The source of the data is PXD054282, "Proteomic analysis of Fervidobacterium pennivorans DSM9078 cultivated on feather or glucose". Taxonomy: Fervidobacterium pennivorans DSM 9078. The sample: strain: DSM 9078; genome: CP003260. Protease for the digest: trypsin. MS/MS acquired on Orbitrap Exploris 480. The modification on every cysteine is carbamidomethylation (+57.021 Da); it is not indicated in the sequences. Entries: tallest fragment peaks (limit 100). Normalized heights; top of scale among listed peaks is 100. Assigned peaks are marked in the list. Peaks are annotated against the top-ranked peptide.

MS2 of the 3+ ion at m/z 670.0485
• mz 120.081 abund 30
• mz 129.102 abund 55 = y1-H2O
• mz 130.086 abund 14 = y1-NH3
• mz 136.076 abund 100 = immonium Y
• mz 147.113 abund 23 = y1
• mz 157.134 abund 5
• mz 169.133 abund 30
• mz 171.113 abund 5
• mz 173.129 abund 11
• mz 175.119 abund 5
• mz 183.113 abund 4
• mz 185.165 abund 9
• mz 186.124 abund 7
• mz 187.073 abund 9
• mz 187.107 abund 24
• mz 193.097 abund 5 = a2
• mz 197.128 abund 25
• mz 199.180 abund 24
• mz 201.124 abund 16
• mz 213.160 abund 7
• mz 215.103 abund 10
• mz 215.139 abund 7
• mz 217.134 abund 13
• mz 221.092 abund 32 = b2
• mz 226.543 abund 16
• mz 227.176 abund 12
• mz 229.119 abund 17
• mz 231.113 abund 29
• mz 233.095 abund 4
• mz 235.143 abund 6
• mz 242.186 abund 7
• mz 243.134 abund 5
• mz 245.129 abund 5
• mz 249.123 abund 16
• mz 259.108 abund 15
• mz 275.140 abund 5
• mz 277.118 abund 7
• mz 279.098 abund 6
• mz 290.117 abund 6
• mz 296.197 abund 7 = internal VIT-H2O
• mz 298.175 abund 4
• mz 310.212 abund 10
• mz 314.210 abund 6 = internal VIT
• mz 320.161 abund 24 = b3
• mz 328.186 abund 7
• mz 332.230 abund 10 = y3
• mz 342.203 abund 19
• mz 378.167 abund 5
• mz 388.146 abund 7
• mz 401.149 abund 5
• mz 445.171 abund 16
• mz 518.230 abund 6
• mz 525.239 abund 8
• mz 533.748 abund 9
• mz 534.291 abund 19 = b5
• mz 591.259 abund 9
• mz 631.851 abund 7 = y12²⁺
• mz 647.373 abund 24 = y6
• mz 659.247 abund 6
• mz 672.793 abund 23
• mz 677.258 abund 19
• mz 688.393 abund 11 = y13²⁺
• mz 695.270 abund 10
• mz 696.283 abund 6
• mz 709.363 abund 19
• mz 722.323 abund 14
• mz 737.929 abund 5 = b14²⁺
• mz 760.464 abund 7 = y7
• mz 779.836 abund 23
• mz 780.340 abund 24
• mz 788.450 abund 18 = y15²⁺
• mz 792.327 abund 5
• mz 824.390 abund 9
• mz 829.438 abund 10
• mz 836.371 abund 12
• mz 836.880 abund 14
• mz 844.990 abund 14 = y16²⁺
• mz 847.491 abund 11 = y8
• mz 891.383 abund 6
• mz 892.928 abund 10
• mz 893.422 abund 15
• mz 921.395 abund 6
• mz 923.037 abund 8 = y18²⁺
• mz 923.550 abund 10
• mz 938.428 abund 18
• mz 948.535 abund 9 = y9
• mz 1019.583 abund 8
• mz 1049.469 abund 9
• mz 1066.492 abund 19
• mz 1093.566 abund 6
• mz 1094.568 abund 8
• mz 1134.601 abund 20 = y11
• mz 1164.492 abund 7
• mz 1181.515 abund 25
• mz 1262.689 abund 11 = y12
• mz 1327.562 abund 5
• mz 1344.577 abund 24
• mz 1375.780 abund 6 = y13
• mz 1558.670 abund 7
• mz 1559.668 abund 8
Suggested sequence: YGVITVLKDATSIISDGKK (prob. 0.99)
Cleavages seen: 15 of 18 | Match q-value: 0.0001 | Protein match: Bifunctional NAD(P)H-hydrate repair enzyme (nnrE, H9UCX2) | Position in protein: 412-430 | Taxon: Fervidobacterium pennivorans | Measured neutral mass: 2007.124 Da